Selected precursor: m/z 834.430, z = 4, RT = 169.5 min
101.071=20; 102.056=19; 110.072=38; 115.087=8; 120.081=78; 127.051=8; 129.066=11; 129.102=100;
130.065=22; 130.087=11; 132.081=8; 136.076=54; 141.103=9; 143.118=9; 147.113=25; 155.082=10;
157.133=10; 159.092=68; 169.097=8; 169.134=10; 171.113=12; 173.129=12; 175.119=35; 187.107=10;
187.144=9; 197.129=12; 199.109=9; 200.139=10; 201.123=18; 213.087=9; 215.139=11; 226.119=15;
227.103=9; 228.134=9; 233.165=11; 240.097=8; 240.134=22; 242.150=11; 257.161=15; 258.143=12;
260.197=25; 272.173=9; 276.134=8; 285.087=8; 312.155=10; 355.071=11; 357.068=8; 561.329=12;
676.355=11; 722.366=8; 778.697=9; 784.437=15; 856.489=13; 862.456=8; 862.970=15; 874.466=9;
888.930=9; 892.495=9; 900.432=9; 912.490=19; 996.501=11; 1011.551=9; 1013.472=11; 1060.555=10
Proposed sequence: EKFGAVFLWDSGSSVGEITGHNKVIN(+0.98)SVDIK
Posterior probability: 85%
Could also be: EKFGAVFLWDSGSSVGEITGHN(+0.98)KVINSVDIK 5%
Positional isomers that this scan does not fully resolve.
Mods: deamidation on N26 | Elemental formula: C150H232N38O48 | Calculated monoisotopic mass: 3333.6881 Da | Bond coverage: 8 of 30 | Protein: WD repeat-containing protein 1 (WDR1, O75083) | Protein's organism: Homo sapiens | Residues whose order the peaks leave open: E1-K2, F3-L8, W9-S14, G16-I25, S27-D29
Peak labels (best match):
* 147.113 = y(1)
* 260.197 = y(2)
* 561.329 = y(5)
* 676.355 = y(6)
* 862.970 = y(16)²⁺
* 912.490 = y(17)²⁺
* 258.143 = b(2)
* 892.495 = b(8)
* 129.102 = y(1)-H2O
* 130.087 = y(1)-NH3
* 240.134 = b(2)-H2O
* 874.466 = b(8)-H2O
* 1060.555 = b(9)-H2O
* 102.056 = a(1)
* 228.134 = int(GAV)
* 276.134 = int(FGA)
* 110.072 = H immonium
* 120.081 = F immonium
* 159.092 = W immonium

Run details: This one is from Homo sapiens. Recorded for this sample: material: peripheral blood mononuclear cells; treatment: inflammatory stimulation plus dexamethasone; extract: nuclear proteins; method: Q Exactive LC-MS/MS. The proteins were cleaved with trypsin. Peptide fragmentation: HCD.